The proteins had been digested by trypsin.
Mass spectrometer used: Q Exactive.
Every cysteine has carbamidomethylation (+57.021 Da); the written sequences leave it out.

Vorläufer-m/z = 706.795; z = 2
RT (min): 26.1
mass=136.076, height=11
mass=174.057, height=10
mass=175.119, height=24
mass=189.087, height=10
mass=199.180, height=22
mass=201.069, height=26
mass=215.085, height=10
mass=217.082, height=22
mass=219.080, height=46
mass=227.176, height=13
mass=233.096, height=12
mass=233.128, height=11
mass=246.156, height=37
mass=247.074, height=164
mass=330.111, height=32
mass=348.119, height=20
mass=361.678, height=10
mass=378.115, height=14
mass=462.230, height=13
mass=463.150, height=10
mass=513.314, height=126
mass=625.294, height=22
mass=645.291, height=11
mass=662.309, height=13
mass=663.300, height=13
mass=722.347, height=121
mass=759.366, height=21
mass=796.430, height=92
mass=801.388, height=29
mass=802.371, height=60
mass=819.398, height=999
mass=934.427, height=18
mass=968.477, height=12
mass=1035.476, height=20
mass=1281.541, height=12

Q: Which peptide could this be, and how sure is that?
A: MDMTDPPYSEAR [firm]

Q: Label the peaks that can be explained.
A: y7 (819.398); b2 (247.074); y6 (722.347); y7-NH3 (802.371); a2 (219.080); y2 (246.156); y7-H2O (801.388); y1 (175.119); y5 (625.294); internal-TD (217.082); y9 (1035.476); y8 (934.427); b3 (378.115); y4 (462.230); internal-MT (233.096); y11 (1281.541); internal-PPYSEA (645.291); imm Y (136.076); internal-MT-H2O (215.085); internal-TD-CO (189.087); y6 2+ (361.678); internal-DMTD (463.150)

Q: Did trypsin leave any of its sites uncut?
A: The peptide contains none.

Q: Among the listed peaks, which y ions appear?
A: y1, y2, y4, y5, y6, y7, y8, y9 and y11.

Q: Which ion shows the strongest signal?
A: Assignment for m/z 819.398: y7, i.e. the last 7 residues (PPYSEAR), charge 1+.